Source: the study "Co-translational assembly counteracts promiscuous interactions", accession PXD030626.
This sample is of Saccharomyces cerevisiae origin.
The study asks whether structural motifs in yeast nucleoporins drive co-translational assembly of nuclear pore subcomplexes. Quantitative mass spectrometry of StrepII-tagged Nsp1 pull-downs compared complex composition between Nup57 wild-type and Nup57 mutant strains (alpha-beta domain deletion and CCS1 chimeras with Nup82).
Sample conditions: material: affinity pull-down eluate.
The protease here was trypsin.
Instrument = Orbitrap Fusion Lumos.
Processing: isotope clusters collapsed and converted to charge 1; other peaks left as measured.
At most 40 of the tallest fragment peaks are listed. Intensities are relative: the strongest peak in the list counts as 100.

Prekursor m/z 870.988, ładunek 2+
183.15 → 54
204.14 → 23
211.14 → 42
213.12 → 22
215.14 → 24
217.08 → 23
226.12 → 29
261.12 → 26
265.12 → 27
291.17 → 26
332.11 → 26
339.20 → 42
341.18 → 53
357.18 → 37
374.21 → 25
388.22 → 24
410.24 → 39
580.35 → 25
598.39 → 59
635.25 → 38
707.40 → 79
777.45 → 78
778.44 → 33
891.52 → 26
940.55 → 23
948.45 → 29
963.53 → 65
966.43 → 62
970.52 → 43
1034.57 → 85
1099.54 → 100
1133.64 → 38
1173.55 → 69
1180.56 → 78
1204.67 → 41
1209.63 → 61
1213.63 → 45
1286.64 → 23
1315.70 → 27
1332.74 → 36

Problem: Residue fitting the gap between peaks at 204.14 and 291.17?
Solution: With a residue mass of 87.03, serine (S) matches the gap of 87.03.

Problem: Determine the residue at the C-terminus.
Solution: The residue is lysine (K).

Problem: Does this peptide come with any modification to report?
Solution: No, none.

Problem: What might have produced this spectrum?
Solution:
  PTPIQAVAWPYLLSGK [near certain]

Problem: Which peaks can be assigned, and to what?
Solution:
204.14  y2+
291.17  y3+
339.20  internal PIQ
374.21  internal PYL
410.24  internal PIQA
580.35  internal PIQAVA
777.45  y7+
778.44  b8+
963.53  y8+
1034.57  y9+
1133.64  y10+
1204.67  y11+
1315.70  y12-NH3+
1332.74  y12+